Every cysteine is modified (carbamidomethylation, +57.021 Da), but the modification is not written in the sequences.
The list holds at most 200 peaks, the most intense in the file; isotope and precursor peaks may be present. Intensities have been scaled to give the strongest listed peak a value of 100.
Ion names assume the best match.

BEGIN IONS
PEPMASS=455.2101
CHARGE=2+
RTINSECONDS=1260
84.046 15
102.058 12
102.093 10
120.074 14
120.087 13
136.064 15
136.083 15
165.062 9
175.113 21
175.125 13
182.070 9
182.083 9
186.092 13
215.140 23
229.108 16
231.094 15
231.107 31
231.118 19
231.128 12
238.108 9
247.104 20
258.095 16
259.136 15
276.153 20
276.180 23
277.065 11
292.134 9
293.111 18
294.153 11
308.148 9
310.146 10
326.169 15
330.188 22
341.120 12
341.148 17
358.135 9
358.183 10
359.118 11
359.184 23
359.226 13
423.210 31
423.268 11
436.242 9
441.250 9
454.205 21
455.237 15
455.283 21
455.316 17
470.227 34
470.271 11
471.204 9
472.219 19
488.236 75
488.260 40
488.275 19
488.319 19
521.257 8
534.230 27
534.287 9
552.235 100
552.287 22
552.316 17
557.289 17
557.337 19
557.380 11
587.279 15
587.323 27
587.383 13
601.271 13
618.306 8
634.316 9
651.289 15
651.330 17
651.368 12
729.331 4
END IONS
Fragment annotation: 175.113 y1, 276.180 y2, 423.210 y3, 552.235 y4, 651.330 y5, 326.169 y5^2, 358.183 b3, 259.136 y2-NH3, 488.260 y4-CH4SO, 534.230 y4-H2O, 587.323 y5-CH4SO, 634.316 y5-NH3, 341.148 b3-NH3, 84.046 a1, 231.118 a2, 330.188 a3, 102.058 immonium E
First choice: (-17.03)-QFVEM(+15.99)TR (confident)
Mass error: -0.6 ppm
Matched intensity: 32%
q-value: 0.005
Residues whose order the peaks leave open: Q1-F2

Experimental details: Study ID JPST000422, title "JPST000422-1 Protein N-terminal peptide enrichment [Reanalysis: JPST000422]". The sample: run type: fraction series; organism: Homo sapiens; strain: HEK293T; material: cells; extract: TrypN digest, SCX salt gradient fractionation; fraction: SCX fraction 5. Proteolytic enzyme: trypsin. Source instrument: Orbitrap Fusion Lumos.